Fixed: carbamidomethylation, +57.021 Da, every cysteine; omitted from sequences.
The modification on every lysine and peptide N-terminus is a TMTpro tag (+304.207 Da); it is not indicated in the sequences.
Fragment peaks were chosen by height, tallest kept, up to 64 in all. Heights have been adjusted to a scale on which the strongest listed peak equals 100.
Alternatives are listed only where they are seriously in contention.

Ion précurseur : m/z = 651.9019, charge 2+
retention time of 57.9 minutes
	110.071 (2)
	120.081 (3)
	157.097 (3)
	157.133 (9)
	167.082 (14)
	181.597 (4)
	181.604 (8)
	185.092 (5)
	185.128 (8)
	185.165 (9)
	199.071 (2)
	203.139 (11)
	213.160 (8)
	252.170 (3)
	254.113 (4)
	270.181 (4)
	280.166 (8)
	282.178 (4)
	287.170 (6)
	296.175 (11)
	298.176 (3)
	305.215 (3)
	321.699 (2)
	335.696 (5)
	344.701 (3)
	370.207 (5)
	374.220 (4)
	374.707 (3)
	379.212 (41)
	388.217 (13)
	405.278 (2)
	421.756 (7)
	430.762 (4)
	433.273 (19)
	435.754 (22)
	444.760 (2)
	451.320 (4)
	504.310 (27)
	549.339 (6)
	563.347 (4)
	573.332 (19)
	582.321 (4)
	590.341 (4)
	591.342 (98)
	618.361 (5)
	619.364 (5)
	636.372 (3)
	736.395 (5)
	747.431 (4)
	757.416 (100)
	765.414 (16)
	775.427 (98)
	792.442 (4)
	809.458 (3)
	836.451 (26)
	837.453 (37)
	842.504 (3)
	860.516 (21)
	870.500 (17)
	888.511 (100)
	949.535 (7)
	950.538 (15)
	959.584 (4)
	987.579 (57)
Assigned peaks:
203.139  y_2 +AL
433.273  b_1 +Q
504.310  b_2 +A
591.342  b_3 +S
775.427  b_5 +PS
888.511  b_6 +I
987.579  b_7 +V
185.128  y_2-H2O
573.332  b_3-H2O
757.416  b_5-H2O
870.500  b_6-H2O
405.278  a_1
563.347  a_3
747.431  a_5
860.516  a_6
959.584  a_7
157.097  int SP-CO
167.082  int SP-H2O
185.092  int SP
185.165  int IV-CO
213.160  int IV
280.166  int PSI-H2O
298.176  int PSI
305.215  whole tag
Proposed sequence: QASPSIVIAL, 99%
Modified residues: only the fixed ones; Explained intensity: 67%; Taxon: Mus musculus; Observed mass: 1301.789 Da; Order taken from the database: P4-S5, A9-L10

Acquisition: Organism: Mus musculus. Recorded for this sample: multiplex: pooled TMTpro-16plex channels of mixed experimental conditions. Digestion was done with trypsin. Acquisition details: instrument Orbitrap Eclipse, fragmentation HCD.